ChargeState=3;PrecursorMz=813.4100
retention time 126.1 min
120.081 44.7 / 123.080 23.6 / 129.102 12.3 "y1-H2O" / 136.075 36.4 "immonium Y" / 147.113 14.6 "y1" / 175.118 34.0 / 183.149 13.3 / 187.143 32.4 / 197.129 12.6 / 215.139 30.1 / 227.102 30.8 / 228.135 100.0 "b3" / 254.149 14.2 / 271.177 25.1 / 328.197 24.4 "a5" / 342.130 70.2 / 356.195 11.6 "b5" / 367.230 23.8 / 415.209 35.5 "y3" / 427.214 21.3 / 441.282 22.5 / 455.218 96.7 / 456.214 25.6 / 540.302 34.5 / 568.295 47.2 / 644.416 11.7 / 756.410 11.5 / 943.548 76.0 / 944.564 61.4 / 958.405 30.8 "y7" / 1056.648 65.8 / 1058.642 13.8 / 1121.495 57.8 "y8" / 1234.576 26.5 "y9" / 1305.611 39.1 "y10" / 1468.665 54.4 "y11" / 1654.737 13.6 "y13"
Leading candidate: GGLAGLTLTSVYALYNNWEHMK (90%)
Elemental formula: C111H168N28O32S
Theoretical neutral mass: 2437.2100 Da
Cleavages seen: 10 of 21

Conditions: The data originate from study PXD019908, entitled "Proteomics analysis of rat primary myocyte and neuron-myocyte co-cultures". Sample organism: Rattus norvegicus. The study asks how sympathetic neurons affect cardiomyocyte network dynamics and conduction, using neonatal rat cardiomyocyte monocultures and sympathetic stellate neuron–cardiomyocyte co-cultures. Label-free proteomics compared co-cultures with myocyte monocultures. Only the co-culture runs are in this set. Enzyme used for proteolysis: trypsin. The peptides were measured on Q Exactive.